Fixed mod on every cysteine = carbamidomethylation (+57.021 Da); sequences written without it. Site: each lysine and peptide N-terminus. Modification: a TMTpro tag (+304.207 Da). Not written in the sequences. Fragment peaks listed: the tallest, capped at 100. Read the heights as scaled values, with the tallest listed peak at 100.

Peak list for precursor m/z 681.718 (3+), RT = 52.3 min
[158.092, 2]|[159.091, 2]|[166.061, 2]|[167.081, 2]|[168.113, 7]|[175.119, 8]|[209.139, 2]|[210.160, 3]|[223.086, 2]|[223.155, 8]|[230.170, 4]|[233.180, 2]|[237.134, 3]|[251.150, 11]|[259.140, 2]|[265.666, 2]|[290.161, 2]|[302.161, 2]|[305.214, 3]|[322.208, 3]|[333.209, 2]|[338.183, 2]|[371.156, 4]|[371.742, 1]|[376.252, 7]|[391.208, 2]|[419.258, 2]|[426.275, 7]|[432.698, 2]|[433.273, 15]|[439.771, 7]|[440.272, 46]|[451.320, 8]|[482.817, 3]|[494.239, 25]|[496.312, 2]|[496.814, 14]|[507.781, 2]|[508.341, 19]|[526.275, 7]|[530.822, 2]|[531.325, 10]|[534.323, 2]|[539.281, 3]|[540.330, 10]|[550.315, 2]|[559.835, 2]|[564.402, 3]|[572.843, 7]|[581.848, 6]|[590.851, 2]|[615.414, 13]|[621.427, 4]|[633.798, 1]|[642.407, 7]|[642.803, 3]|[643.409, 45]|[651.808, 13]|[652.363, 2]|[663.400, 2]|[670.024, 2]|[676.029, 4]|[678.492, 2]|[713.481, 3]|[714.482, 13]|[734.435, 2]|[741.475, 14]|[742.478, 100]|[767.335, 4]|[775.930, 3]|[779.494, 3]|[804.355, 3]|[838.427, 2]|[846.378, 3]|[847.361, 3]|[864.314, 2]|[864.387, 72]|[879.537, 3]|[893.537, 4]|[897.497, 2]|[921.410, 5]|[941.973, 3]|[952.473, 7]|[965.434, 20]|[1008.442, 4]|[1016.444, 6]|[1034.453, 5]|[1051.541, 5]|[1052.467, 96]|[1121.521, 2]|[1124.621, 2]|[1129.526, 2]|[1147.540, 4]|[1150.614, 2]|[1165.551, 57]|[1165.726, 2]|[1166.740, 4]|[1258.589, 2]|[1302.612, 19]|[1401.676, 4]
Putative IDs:
#1 SM(ox)LEGNVVNGTIGK: 90%
Modifications: oxidation on M2
Elemental formula: C75[13C]14H153N19[15N]4O28S
Calculated mass: 2042.1327 Da
Matched intensity: 7%
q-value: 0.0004
Source protein: Ryanodine receptor 2 (Ryr2, E9Q401)
Location: 3983-3996
Species: Mus musculus
Termini: one end was not made by the enzyme
Order not shown by the fragments: S1-M2, E4-G5, G10-T11
Assignments: 451.320 [y1] | 508.341 [y2] | 621.427 [y3] | 779.494 [y5] | 893.537 [y6] | 539.281 [b2] | 652.363 [b3] | 838.427 [b5] | 952.473 [b6] | 1051.541 [b7] | 1150.614 [b8] | 305.214 [intact tag]

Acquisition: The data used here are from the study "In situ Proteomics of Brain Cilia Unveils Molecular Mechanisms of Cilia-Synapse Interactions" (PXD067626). The sample is from Mus musculus. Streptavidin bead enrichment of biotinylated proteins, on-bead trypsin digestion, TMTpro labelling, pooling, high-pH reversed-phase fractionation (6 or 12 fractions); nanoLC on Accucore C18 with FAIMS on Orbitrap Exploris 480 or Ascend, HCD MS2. Proteins were cut into peptides with trypsin. Fragmentation was carried out by HCD.